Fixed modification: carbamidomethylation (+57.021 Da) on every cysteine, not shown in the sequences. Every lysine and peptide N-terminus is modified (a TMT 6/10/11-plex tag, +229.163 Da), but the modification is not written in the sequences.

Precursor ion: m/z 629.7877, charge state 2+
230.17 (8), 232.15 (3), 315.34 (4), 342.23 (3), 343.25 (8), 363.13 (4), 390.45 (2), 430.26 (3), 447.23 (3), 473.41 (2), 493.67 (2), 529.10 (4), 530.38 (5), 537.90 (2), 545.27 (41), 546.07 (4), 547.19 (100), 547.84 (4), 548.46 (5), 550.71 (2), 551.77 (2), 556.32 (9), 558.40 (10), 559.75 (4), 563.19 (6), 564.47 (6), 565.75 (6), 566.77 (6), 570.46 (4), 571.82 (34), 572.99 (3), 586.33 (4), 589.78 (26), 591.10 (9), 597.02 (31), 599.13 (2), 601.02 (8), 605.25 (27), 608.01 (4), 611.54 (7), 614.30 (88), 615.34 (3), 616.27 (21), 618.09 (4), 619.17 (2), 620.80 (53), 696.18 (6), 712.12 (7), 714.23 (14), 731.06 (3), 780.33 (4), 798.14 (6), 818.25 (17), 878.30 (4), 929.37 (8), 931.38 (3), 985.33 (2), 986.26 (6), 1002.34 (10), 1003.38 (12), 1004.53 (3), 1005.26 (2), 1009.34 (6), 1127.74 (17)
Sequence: LSDS[Phospho]PSMGR
Reliability: 99%
Other candidates: none
PTMs: phosphorylation on S4
Monoisotopic mass: 1257.5627 Da
Error: -1.5 ppm
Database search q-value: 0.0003
Measured neutral mass: 1257.561 Da
Explained peaks:
y5 547.19
b4-H3PO4 614.30
parent-H2O^2+ 620.80
b3 545.27
y6-H3PO4 616.27
y8-H3PO4 818.25
y6 714.23
b1 343.25
b7-H3PO4 929.37
y6-H2O 696.18
b7-H2O 1009.34
a1 315.34
y3 363.13
b6-H2O 878.30
b3 M+1 546.07
b2 430.26
y2 232.15
b4-H3PO4 M+1 615.34

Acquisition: Organism(s): Homo sapiens. Sample details: strain: HEK293T; material: cells; extract: phosphopeptide enrichment (Fe-NTA); fraction: 4. The digesting enzyme was trypsin. Instrument = Orbitrap Fusion Lumos; fragmentation = CID. Fragments were measured at unit resolution, so match them within 0.5 m/z.